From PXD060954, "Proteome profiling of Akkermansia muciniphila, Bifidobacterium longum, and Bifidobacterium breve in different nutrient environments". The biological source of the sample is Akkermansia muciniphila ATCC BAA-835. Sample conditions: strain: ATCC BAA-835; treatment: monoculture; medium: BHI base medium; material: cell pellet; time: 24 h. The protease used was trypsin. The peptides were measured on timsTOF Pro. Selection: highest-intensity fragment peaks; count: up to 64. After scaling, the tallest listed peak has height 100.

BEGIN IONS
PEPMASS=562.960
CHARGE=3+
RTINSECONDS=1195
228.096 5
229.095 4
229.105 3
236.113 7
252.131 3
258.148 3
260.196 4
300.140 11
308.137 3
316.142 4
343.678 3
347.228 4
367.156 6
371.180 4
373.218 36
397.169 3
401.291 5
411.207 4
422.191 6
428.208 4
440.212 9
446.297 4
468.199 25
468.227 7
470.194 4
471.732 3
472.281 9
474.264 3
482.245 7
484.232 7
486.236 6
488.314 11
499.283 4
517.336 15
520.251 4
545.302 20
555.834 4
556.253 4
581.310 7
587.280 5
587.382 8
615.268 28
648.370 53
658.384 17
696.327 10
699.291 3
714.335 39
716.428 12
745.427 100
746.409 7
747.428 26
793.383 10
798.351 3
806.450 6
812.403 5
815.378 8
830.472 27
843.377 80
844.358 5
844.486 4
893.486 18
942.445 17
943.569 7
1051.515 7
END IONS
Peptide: MGAHAFVEVPMAVSIK (0.99)
PTMs: none; Elemental formula: C76H123N19O20S2; Calculated mass: 1685.8633 Da; Explained intensity: 58%; Bond coverage: 11 of 15; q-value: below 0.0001; From protein: Glycosyl hydrolase family 109 protein 1 (Amuc_0017, B2UL75)
Peak assignments: y2 = 260.20, b6^2+ = 308.14, y3 = 347.23, y7^2+ = 373.22, b4 = 397.17, b8^2+ = 422.19, y4 = 446.30, b5 = 468.20, b9^2+ = 471.73, PMAVS internal = 486.24, y5 = 517.34, b10^2+ = 520.25, b6 = 615.27, y6 = 648.37, b7-H2O = 696.33, b7 = 714.34, y7 = 745.43, a8 = 815.38, b8 = 843.38, y8 = 844.49, b9 = 942.45